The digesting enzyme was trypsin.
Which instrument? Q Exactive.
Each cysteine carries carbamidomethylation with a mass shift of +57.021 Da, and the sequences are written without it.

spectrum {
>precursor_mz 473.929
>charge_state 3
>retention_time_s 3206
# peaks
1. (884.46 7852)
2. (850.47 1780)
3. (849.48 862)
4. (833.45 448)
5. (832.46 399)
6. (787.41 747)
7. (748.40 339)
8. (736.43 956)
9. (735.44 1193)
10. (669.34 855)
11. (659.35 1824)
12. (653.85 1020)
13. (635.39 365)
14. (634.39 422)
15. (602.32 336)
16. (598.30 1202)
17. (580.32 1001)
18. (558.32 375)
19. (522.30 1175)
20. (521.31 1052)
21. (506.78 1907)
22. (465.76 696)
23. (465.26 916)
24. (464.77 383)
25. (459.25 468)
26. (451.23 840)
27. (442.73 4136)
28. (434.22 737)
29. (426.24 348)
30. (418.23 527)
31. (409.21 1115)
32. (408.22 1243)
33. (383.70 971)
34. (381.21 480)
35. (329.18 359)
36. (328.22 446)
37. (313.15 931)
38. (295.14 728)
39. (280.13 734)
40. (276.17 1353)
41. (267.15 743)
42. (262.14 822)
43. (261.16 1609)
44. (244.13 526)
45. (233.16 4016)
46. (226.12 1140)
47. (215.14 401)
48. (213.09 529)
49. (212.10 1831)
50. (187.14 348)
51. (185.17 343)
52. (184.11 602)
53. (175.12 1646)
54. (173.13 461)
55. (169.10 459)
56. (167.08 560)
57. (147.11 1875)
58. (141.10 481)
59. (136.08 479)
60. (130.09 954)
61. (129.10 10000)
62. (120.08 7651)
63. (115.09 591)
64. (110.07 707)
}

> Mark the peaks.
y1 +R: 175.12
y6: 602.32
y7 +G: 659.35
y8 +Q: 787.41
y9 +P: 884.46
y9^2: 442.73
y10^2 +K: 506.78
y11^2 +F: 580.32
y12^2 +F: 653.85
b2 +LF: 261.16
b3 +F: 408.22
b6^2 +KPQ: 381.21
y9-17^2: 434.22
a2: 233.16
internal-PQ: 226.12
internal-FF-28: 267.15
internal-FK: 276.17
internal-FF: 295.14
F immonium: 120.08

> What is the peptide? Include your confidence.
LFFKPQGEGGAIR, secure

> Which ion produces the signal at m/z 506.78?
For m/z 506.78, the assignment is y10^2: the last 10 residues (KPQGEGGAIR), charge 2+.